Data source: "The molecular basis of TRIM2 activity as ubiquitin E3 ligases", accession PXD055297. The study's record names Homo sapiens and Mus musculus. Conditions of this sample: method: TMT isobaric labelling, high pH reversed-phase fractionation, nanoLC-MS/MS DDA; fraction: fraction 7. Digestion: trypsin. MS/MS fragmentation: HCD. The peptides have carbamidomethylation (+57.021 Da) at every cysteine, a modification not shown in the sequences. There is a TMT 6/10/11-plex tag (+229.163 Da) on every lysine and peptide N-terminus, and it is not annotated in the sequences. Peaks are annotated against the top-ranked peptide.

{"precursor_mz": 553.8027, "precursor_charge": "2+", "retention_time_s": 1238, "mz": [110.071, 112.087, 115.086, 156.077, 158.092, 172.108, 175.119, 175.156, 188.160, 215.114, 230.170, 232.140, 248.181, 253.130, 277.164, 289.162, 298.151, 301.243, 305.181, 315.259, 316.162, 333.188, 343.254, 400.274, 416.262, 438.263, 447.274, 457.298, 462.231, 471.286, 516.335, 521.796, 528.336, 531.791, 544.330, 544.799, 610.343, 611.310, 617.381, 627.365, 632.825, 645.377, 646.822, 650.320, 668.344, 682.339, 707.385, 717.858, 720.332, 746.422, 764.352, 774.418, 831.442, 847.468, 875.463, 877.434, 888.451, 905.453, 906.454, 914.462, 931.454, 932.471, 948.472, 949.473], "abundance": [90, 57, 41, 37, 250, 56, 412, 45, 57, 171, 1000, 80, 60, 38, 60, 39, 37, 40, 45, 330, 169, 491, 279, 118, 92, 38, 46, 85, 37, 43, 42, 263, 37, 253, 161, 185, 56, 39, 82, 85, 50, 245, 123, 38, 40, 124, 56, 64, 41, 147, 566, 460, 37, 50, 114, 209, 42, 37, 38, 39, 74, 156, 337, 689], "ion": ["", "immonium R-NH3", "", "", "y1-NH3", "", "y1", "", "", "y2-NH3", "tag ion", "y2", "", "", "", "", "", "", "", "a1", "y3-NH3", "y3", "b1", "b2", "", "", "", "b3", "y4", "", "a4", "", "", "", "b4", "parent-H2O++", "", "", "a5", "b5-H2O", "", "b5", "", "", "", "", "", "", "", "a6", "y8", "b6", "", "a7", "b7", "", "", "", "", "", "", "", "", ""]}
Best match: IGGSTETGR
Confidence: 99%
Mods: only the fixed ones
Explained intensity: 60%
Bond coverage: 8 of 8
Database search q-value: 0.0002
Source protein: Dolichyl-diphosphooligosaccharide--protein glycosyltransferase subunit STT3A (Stt3a, P46978)
Organism: Mus musculus
Neutral mass: 1105.591 Da
Order taken from the database: none